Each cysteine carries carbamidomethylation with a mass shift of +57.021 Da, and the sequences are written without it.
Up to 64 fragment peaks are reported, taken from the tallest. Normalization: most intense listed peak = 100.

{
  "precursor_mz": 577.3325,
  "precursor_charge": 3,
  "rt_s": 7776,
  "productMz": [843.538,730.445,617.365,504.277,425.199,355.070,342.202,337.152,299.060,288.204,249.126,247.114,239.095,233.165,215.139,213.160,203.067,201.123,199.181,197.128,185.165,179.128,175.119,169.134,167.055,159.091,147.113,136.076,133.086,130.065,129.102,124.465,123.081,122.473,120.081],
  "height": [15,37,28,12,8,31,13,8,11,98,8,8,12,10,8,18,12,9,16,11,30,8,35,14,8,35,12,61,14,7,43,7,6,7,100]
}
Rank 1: VLEMSDIVLLITDIR
Match confidence: 99%
Competing matches: none close
Precursor error: +3.5 ppm
Backbone bonds with an ion: 8 of 14
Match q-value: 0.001
Observed mass: 1728.976 Da
Residues whose order the peaks leave open: V1-L2, M4-V8, T12-D13
Explained peaks: 175.119 = y1+, 288.204 = y2+, 504.277 = y4+, 617.365 = y5+, 730.445 = y6+, 843.538 = y7+, 213.160 = b2+, 342.202 = b3+, 185.165 = a2+

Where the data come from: Sample species: Homo sapiens. Sample conditions: strain: UM-UC-3; material: cultured cells; genotype: empty vector control; health: urothelial carcinoma; medium: DMEM GlutaMAX with 10% fetal calf serum. The proteins underwent trypsin digestion. Run on Q Exactive, fragmented with HCD.